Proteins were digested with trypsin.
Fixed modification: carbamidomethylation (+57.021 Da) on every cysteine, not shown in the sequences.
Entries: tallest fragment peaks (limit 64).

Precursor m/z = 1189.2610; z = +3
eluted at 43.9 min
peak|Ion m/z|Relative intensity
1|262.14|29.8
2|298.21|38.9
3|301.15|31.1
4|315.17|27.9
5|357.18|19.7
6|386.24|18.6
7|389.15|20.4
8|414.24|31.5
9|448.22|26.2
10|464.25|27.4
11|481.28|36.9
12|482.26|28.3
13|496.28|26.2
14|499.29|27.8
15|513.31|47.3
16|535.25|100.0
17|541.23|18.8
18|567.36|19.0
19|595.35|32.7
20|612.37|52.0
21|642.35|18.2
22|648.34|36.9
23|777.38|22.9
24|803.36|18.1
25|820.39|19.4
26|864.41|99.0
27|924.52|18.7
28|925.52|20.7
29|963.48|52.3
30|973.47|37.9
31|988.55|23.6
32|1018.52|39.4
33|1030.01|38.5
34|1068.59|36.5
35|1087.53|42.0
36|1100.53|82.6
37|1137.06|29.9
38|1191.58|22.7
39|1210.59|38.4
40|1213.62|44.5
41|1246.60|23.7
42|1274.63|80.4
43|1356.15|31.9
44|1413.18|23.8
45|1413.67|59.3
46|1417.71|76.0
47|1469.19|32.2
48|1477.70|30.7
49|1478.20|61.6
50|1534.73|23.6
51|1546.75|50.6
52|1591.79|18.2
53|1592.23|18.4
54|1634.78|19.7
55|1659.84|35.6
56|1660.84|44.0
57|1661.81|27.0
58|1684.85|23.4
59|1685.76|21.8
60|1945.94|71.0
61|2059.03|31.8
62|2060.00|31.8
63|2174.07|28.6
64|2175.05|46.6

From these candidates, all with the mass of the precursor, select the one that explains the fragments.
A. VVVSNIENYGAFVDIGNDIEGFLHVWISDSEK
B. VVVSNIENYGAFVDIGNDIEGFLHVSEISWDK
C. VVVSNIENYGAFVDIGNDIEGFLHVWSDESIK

VVVSNIENYGAFVDIGNDIEGFLHVSEISWDK, choice B.

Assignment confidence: 99%
Identified fragments:
m/z 262.14: y2
m/z 448.22: y3
m/z 535.25: y4
m/z 648.34: y5
m/z 777.38: y6
m/z 864.41: y7
m/z 963.48: y8
m/z 1100.53: y9
m/z 1213.62: y10
m/z 1417.71: y12
m/z 1546.75: y13
m/z 1659.84: y14
m/z 1945.94: y17
m/z 973.47: y17²⁺
m/z 2059.03: y18
m/z 1030.01: y18²⁺
m/z 2174.07: y19
m/z 1087.53: y19²⁺
m/z 1137.06: y20²⁺
m/z 1210.59: y21²⁺
m/z 1274.63: y23²⁺
m/z 1356.15: y24²⁺
m/z 1413.18: y25²⁺
m/z 1477.70: y26²⁺
m/z 1634.78: y29²⁺
m/z 298.21: b3
m/z 499.29: b5
m/z 612.37: b6
m/z 1018.52: b9
m/z 1469.19: y26-NH3²⁺
m/z 481.28: b5-H2O
m/z 482.26: b5-NH3
m/z 595.35: b6-NH3
m/z 1660.84: b16-NH3
m/z 301.15: VSN internal
m/z 315.17: SNI internal
m/z 357.18: NIE internal
m/z 389.15: SWD internal
m/z 414.24: VSNI internal
m/z 1413.67: y25²⁺ iso1
m/z 1478.20: y26²⁺ iso1